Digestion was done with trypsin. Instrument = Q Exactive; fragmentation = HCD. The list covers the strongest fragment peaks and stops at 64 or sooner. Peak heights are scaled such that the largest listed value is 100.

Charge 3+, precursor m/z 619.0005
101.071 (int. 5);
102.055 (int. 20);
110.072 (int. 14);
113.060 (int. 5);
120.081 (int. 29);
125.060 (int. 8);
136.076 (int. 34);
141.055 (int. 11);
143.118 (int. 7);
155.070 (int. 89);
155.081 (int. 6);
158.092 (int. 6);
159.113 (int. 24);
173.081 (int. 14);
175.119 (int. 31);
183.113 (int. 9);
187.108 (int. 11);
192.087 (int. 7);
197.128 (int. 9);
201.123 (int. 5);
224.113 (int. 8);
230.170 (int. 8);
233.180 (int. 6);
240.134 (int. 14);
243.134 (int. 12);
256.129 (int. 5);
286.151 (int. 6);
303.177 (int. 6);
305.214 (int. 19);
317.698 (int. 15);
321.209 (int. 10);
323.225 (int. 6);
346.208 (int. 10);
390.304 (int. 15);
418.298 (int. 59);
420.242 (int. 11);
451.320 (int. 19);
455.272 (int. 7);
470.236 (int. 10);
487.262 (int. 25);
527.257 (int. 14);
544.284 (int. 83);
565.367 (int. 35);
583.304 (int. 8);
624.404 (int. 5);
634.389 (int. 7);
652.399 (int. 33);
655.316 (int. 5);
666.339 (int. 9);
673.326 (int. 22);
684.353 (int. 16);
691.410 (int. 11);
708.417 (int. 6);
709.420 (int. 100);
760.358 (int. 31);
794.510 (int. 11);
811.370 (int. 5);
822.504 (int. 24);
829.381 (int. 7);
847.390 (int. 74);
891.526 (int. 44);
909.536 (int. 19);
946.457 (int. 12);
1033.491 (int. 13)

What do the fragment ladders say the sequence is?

The neutral mass is 1853.980 Da for the 3+ precursor at m/z 619.0005.

Series: y; read from: C-terminus; start: water plus a proton (19.018):
y1 175.119: +156.101 = R
y2 303.177: +128.058 = Q
y4 487.262: +184.085 = a gap (could be P + S, in either order)
y5 544.284: +57.022 = G
y6 673.326: +129.042 = E
y7 760.358: +87.032 = S
y8 847.390: +87.032 = S
y9 946.457: +99.067 = V
y10 1033.491: +87.034 = S
Beyond the last y ion, up to the whole peptide (MH+): 821.50 = an open gap

b series, read from the N-terminus, beginning at a proton (1.007):
b1 418.298: +417.291 = L/I with the terminal +304.21
b2 565.367: +147.069 = F
b3 652.399: +87.032 = S
b4 709.420: +57.021 = G
b5 822.504: +113.084 = L/I
b6 909.536: +87.032 = S

Sequence with mass gaps: [+304.2071]-LFSGLSVSSEG(184.085 Da)QR. L stands for leucine or isoleucine, which have the same mass.

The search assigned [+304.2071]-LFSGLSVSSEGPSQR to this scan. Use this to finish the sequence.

The gap of 184.085 is PS, calculated 184.085.
Its calculated mass is 1853.981 Da, and the precursor gives 1853.980.

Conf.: very high, 99%
Interpreted peaks: 175.119 [y(1)] | 303.177 [y(2)] | 487.262 [y(4)] | 544.284 [y(5)] | 673.326 [y(6)] | 760.358 [y(7)] | 847.390 [y(8)] | 946.457 [y(9)] | 1033.491 [y(10)] | 418.298 [b(1)] | 565.367 [b(2)] | 652.399 [b(3)] | 709.420 [b(4)] | 822.504 [b(5)] | 909.536 [b(6)] | 158.092 [y(1)-NH3] | 286.151 [y(2)-NH3] | 470.236 [y(4)-NH3] | 527.257 [y(5)-NH3] | 655.316 [y(6)-H2O] | 829.381 [y(8)-H2O] | 634.389 [b(3)-H2O] | 691.410 [b(4)-H2O] | 891.526 [b(6)-H2O] | 390.304 [a(1)] | 624.404 [a(3)] | 794.510 [a(5)] | 155.081 [internal GP] | 159.113 [internal SV-CO] | 183.113 [internal LS-H2O] | 187.108 [internal SV] | 201.123 [internal LS] | 101.071 [imm Q] | 102.055 [imm E] | 120.081 [imm F] | 305.214 [tag ion]